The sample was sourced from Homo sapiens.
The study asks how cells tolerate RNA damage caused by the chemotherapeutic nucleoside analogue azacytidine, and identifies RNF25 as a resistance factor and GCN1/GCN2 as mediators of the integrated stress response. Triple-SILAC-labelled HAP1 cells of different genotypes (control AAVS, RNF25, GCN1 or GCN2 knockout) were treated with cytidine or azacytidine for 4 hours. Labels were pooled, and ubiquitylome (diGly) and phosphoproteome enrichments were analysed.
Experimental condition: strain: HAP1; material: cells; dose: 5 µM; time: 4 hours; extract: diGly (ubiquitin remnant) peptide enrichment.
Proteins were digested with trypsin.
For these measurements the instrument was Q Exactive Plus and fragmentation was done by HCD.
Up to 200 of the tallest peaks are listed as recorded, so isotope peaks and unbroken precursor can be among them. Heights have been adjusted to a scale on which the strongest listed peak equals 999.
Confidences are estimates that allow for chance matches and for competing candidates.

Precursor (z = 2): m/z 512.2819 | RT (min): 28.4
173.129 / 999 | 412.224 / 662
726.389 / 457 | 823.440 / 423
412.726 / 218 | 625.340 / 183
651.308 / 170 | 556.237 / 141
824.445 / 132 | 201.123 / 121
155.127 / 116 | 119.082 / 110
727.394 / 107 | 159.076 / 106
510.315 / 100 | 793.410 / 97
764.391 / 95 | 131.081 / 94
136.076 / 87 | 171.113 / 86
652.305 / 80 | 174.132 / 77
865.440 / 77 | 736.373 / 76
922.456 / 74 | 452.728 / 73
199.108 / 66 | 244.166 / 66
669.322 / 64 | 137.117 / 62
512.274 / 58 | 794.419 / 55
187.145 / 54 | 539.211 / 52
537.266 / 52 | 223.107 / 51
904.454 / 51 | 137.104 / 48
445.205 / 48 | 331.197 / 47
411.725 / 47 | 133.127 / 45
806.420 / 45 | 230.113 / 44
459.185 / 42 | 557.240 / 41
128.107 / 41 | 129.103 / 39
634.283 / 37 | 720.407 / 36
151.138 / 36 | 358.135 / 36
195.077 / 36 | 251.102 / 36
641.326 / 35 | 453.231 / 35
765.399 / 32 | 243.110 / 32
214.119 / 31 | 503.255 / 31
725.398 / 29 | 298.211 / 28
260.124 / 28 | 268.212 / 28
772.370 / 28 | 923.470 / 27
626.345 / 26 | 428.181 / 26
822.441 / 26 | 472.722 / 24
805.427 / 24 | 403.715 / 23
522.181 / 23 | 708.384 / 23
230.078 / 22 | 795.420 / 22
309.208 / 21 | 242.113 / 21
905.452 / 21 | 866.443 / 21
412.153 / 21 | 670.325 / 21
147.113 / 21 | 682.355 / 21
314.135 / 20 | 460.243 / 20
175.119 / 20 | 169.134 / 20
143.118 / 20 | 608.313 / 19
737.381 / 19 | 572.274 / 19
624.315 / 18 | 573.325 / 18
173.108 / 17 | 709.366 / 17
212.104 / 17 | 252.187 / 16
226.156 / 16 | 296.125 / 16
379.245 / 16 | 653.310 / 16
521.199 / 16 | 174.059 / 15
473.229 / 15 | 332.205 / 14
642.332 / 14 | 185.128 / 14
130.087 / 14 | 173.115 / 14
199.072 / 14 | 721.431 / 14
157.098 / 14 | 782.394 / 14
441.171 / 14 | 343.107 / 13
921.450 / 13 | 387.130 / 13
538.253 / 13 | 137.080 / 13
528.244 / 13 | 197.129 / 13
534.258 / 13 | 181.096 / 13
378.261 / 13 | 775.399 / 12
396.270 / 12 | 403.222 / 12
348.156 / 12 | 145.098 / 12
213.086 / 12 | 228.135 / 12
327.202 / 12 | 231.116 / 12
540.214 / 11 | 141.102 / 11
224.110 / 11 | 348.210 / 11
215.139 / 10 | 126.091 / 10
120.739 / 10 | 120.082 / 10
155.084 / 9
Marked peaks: y1 +K[Label:13C(6)15N(2)] = 155.127 | y2 +I = 268.212 | y3 +Q = 396.270 | y4 +N = 510.315 | y5 +D = 625.340 | y6 +T = 726.389 | y7 +P = 823.440 | y7++ = 412.224 | b2 +SI = 201.123 | y1-H2O = 137.117 | y3-H2O = 378.261 | y3-NH3 = 379.245 | y5-NH3 = 608.313 | y6-H2O = 708.384 | y6-NH3 = 709.366 | y7-H2O = 805.427 | y7-NH3 = 806.420 | y7-H2O++ = 403.222 | y7-NH3++ = 403.715 | a2 = 173.129 | int PT-CO = 171.113 | int PT-H2O = 181.096 | int PT = 199.108 | int DN = 230.078 | int NQ = 243.110 | int PTD-H2O = 296.125 | int PTD = 314.135 | int DNQ = 358.135 | int PTDN = 428.181 | int TDNQ = 459.185 | int PTDNQ = 556.237 | int PTDNQI = 669.322 | a2 isotope = 174.132 | y7++ isotope = 412.726 | int PTDNQ isotope = 557.240 | y5 isotope = 626.345 | int PTDNQI isotope = 670.325 | y6 isotope = 727.394 | y7 isotope = 824.445
Assignment: SIPTDNQIK[Label:13C(6)15N(2)]
Confidence in the match: 0.99
Other candidates: none in contention
Modified residues: a heavy SILAC label on K9
Molecular formula: C37[13C]6H74N10[15N]2O16
Precursor error: +0.5 ppm
Share of listed intensity explained: 57%
Backbone bonds with an ion: 7 of 8
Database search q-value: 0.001
Taxon: Homo sapiens
Measured neutral mass: 1022.549 Da
Order not fixed by the main ion series: S1-I2